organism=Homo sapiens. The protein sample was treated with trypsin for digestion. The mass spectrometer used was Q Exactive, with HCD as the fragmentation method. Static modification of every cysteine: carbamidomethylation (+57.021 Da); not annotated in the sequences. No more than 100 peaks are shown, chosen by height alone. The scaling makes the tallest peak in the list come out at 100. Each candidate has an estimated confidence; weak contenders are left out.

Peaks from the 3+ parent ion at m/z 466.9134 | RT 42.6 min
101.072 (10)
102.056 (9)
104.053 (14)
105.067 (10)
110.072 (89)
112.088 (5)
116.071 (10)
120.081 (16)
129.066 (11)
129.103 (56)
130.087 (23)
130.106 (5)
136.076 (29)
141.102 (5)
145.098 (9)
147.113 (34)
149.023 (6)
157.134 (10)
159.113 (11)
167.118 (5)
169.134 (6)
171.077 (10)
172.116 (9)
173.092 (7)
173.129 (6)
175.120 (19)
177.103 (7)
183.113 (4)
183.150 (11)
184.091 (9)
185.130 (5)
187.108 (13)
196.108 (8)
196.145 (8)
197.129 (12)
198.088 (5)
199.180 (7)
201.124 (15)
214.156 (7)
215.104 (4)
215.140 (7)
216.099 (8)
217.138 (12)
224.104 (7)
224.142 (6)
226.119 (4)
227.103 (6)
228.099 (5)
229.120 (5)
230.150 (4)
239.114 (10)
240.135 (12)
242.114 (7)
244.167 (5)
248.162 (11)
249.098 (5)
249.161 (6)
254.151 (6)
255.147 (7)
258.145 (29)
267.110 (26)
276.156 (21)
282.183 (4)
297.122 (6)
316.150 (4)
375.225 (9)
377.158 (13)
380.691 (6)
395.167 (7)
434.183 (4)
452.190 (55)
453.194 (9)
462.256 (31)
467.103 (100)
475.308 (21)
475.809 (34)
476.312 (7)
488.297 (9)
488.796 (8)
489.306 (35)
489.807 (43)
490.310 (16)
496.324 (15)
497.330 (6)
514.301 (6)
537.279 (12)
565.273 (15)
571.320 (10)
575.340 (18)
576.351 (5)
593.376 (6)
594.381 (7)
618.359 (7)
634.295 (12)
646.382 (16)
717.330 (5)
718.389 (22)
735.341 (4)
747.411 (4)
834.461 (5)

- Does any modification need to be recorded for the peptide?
  No, nothing to report.

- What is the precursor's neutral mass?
  The m/z less the proton mass (1.00728), all multiplied by 3, is 1397.718 Da.

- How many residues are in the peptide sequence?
  Residue count: 13.

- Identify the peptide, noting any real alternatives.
  * HEQGLSTALSVEK | 0.99

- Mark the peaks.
  147.113  y1
276.156  y2
375.225  y3
462.256  y4
575.340  y5
646.382  y6
834.461  y8
267.110  b2
395.167  b3
198.088  b3^2+
452.190  b4
565.273  b5
129.103  y1-18
130.087  y1-17
258.145  y2-18
249.098  b2-18
377.158  b3-18
434.183  b4-18
634.295  b6-18
735.341  b7-18
239.114  a2
537.279  a5
316.150  int. SVE
101.072  Q immonium
102.056  E immonium
110.072  H immonium
130.106  y1-18 isotope
453.194  b4 isotope

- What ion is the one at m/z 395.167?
  mz=395.167; ion=b3; description=the first 3 residues (HEQ), charge 1+

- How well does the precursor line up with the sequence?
  m/z (calc) = 466.9123; error = +2.4 ppm.